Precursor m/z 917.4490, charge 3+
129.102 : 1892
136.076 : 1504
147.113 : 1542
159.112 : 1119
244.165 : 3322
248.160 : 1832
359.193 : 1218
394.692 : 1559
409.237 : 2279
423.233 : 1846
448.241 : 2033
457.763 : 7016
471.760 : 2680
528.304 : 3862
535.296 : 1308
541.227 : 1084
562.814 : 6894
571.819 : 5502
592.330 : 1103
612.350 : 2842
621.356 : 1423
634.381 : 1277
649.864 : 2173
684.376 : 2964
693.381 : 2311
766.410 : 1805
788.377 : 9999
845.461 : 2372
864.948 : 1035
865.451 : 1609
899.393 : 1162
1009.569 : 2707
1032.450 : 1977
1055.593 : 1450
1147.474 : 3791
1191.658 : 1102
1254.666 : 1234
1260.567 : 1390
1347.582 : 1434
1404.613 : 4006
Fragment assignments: y1 +K (147.113); y2 +T (248.160); y4 +AE (448.241); y8 (788.377); y8++ (394.692); y10 +DE (1032.450); y11 +D (1147.474); y12 +L (1260.567); y13 +S (1347.582); y14 +G (1404.613); b5 (535.296); y1-H2O (129.102); y3-H2O (359.193); internal PGGEAE (541.227)
Peptide: LGQHVVGM[+57.0215]APLSVGSLDDEPGGEAETK
Confidence: 15%
Other possibilities: LGQH[+57.0215]VVGMAPLSVGSLDDEPGGEAETK - 10%; anything else - 75%
Same sequence; the site is what is uncertain.
Neutral mass: 2749.325 Da

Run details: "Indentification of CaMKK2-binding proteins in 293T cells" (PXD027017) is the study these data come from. The sample analysed here came from Homo sapiens. Conditions of this sample: strain: HEK293T; material: cells; genotype: overexpression of Flag-CaMKK2; treatment: pull-down with bait Flag-CaMKK2; extract: anti-Flag immunoprecipitate. Proteolysis was carried out with trypsin. Measured on Q Exactive (HCD).